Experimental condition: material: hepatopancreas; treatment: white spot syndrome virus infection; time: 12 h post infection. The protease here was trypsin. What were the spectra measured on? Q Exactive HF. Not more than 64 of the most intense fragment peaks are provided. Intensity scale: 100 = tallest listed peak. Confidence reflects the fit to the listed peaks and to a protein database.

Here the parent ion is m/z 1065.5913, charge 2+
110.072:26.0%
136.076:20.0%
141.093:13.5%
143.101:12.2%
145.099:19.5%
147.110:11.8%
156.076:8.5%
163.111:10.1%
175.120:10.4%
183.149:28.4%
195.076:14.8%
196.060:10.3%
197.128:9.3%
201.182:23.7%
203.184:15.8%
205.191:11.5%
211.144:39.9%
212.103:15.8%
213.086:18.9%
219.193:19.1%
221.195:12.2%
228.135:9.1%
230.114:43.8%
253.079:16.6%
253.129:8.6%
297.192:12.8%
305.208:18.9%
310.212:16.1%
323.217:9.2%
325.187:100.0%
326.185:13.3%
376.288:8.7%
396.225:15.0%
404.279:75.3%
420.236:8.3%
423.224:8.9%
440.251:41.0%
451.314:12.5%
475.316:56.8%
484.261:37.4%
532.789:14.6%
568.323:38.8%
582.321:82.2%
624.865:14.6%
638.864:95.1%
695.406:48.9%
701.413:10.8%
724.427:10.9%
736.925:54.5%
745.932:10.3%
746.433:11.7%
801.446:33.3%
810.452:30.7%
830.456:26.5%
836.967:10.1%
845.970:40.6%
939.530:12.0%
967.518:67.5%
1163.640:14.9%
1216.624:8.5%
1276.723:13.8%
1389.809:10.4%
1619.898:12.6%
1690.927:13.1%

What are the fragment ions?
110.072 imm H, 183.149 internal-PL-28, 197.128 internal-PV, 211.144 internal-PL, 212.103 y2-18, 213.086 y2-17, 228.135 internal-LN, 230.114 y2, 310.212 internal-PVL, 325.187 y3-18, 376.288 a1, 396.225 internal-APLN, 404.279 b1, 423.224 y4-17, 440.251 y4, 475.316 b2, 582.321 b8^2+, 638.864 b9^2+, 695.406 b10^2+, 701.413 b4, 736.925 b11-18^2+, 745.932 b11^2+, 746.433 b11^2+ M+1, 801.446 b12-18^2+, 810.452 b12^2+, 830.456 b5, 836.967 b13-18^2+, 845.970 b13^2+, 967.518 b6, 1163.640 b8, 1276.723 b9, 1389.809 b10, 1619.898 b12, 1690.927 b13

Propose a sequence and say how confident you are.
[+304.2054]-VAPEEHPVLLTEAPLNP
Confidence in the match: near certain
Alternative assignments: none

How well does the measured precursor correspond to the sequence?
The calculated m/z equals 1065.5910; accordingly, the error equals +0.2 ppm.